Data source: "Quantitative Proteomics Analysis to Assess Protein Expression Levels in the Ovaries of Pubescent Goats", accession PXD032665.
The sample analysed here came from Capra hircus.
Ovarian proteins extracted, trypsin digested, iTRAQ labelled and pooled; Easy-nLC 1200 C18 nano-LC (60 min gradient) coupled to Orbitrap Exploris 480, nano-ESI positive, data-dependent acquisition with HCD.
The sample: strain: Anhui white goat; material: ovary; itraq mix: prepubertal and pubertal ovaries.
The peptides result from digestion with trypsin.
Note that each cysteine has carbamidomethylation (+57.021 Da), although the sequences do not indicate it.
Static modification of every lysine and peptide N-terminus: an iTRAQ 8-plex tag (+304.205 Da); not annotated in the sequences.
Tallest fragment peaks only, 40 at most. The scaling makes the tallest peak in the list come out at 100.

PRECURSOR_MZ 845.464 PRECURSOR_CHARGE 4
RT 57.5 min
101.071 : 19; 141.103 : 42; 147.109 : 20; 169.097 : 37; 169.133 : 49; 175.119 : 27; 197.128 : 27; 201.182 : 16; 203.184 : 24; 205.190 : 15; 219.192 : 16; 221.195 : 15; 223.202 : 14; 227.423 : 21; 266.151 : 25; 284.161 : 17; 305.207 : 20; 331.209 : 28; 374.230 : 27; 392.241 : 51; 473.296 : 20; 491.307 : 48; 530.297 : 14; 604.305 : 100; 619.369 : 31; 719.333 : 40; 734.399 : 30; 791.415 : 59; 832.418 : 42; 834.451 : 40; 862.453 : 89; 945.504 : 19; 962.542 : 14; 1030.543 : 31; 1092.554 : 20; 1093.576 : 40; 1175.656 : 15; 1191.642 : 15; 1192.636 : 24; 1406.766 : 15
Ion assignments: 175.12 y1, 331.21 y3, 604.31 y6, 719.33 y7, 832.42 y8, 945.50 y9, 1092.55 y10, 1191.64 y11, 392.24 b1, 491.31 b2, 619.37 b3, 734.40 b4, 791.42 b5, 862.45 b6, 1030.54 b8, 473.30 b2-H2O, 141.10 int. AP-CO, 169.10 int. AP, 169.13 int. PV-CO, 197.13 int. PV, 266.15 int. PAP, 284.16 int. PVS, 101.07 imm(Q)
Proposed peptides:
1. SVQN(+0.98)GAPAPVSVEKDVVFLIDGSEGVR: confident, 99%
Calculated mass: 3377.8292 Da
Share of listed intensity explained: 71%
Bonds covered: 15 of 26
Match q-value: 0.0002